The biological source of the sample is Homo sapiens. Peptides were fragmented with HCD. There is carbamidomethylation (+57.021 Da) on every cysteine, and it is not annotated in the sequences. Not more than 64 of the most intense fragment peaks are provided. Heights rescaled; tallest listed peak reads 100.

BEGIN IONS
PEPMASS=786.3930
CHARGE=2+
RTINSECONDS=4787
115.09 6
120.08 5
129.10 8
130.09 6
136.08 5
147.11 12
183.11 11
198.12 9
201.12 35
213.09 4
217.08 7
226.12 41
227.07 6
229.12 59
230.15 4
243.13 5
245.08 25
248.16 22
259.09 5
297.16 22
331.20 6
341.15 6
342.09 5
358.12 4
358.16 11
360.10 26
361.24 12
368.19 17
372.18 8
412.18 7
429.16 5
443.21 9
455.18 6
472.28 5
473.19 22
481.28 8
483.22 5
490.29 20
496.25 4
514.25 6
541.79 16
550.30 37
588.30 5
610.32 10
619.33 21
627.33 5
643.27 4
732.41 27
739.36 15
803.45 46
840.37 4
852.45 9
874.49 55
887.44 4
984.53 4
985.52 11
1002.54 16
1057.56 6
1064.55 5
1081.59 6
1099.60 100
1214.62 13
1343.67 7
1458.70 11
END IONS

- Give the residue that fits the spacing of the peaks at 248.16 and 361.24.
  Subtraction gives 113.08, which matches the residue mass of leucine or isoleucine (L/I) (113.08).

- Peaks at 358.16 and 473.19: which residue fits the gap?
  A gap of 115.03 fits aspartate (D), residue mass 115.03.

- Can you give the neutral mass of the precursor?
  1570.771 Da, calculated as (m/z − 1.00728) × 2.

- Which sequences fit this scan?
  IDEDPQAALEELTK, probability 0.99

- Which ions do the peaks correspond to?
  - y1-18, 129.10
- y1-17, 130.09
- y1, 147.11
- int PQ-28, 198.12
- a2, 201.12
- int DP, 213.09
- int DE-28, 217.08
- int PQ, 226.12
- int DE-18, 227.07
- b2, 229.12
- y2-18, 230.15
- int LE, 243.13
- int DE, 245.08
- y2, 248.16
- int EE, 259.09
- int PQA, 297.16
- int DPQ, 341.15
- int DED-18, 342.09
- b3, 358.16
- int DED, 360.10
- y3, 361.24
- int PQAA, 368.19
- int LEE, 372.18
- int DPQA, 412.18
- int ALEE, 443.21
- b4-18, 455.18
- y4-18, 472.28
- b4, 473.19
- int PQAAL, 481.28
- y4, 490.29
- y10-17^2+, 541.79
- y10^2+, 550.30
- int PQAALE, 610.32
- y5, 619.33
- y6, 732.41
- y7, 803.45
- b8, 840.37
- y8, 874.49
- y9-18, 984.53
- y9-17, 985.52
- y9, 1002.54
- y10-18, 1081.59
- y10, 1099.60
- y11, 1214.62
- y12, 1343.67
- y13, 1458.70

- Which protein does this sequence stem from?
  Protein SGT1 homolog (SUGT1, Q9Y2Z0), residues 23 to 36.